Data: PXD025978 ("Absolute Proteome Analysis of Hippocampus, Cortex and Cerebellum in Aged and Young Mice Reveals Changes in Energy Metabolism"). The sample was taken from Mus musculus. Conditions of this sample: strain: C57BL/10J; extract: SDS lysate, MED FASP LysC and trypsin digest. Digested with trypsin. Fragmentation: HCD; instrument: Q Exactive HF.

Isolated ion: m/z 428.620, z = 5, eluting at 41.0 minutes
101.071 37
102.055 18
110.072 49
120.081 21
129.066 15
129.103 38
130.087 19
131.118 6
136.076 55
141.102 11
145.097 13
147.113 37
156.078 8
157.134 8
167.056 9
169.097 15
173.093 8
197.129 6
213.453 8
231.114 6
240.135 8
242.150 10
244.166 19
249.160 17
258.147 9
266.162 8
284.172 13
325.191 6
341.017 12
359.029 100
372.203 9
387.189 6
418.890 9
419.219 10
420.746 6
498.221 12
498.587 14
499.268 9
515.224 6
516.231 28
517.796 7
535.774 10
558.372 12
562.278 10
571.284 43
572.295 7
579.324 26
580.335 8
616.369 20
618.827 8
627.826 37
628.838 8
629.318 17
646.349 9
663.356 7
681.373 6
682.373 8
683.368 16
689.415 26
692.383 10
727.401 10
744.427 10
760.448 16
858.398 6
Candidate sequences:
* KEEELQGALARGDDETLHK - 99%
PTMs: none
Elemental formula: C89H147N27O34
Calculated monoisotopic mass: 2138.0604 Da
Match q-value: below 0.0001
Source protein: Myosin-10 (Myh10, Q61879)
Protein's organism: Mus musculus
Observed mass: 2138.064 Da
Order not fixed by the main ion series: K1-E2, Q6-G7, R11-L17
Annotation: y1 at 147.11, y2 at 284.17, y9^2+ at 535.77, y10^2+ at 571.28, y11^2+ at 627.83, y11^3+ at 418.89, y12^2+ at 663.36, b2 at 258.15, b3 at 387.19, b4 at 516.23, b5 at 629.32, y1-H2O at 129.10, y1-NH3 at 130.09, y2-H2O at 266.16, y10-H2O^2+ at 562.28, y11-H2O^2+ at 618.83, b2-H2O at 240.14, b4-H2O at 498.22, internal GAL at 242.15, imm. Q at 101.07, imm. E at 102.06, imm. H at 110.07